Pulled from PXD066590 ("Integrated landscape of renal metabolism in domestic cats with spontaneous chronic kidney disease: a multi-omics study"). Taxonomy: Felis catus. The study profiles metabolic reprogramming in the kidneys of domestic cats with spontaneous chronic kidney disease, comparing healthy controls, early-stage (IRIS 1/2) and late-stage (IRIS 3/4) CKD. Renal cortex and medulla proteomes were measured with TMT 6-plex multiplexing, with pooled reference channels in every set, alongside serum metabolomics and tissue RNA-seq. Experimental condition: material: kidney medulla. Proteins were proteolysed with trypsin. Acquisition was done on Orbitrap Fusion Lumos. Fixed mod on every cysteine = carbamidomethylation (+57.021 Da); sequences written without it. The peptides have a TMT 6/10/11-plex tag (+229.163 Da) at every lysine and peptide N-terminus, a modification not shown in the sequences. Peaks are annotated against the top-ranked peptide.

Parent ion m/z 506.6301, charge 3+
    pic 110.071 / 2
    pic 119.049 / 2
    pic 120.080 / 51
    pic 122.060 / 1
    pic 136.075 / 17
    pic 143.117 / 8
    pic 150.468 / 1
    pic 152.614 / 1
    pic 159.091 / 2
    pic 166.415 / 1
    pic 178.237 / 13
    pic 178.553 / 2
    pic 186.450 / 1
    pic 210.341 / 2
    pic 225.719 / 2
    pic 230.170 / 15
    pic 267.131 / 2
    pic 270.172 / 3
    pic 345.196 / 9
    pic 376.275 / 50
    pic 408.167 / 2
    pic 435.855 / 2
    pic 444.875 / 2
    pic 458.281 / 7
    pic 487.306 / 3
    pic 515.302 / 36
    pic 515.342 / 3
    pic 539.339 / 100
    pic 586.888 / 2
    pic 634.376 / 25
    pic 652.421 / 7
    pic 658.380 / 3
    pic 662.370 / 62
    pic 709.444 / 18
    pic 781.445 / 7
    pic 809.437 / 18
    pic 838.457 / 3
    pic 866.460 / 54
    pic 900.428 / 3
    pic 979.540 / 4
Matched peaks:
376.275,y1
539.339,y2
270.172,y2++
652.421,y3
709.444,y4
345.196,b1
458.281,b2
515.302,b3
662.370,b4
809.437,b5
866.460,b6
979.540,b7
487.306,a3
634.376,a4
781.445,a5
120.080,Imm-F
136.075,Imm-Y
230.170,tag ion
Proposed peptides:
  DLGFFGIYK (99%)
Modifications: only the fixed ones | Formula: C69[13C]8H114N12[15N]2O17 | Matched intensity: 89% | Cleavages seen: 8 of 8 | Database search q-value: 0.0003 | Protein match: EF-hand domain-containing protein (SLC25A13, A0ABI7WB65) | Position in protein: 492-500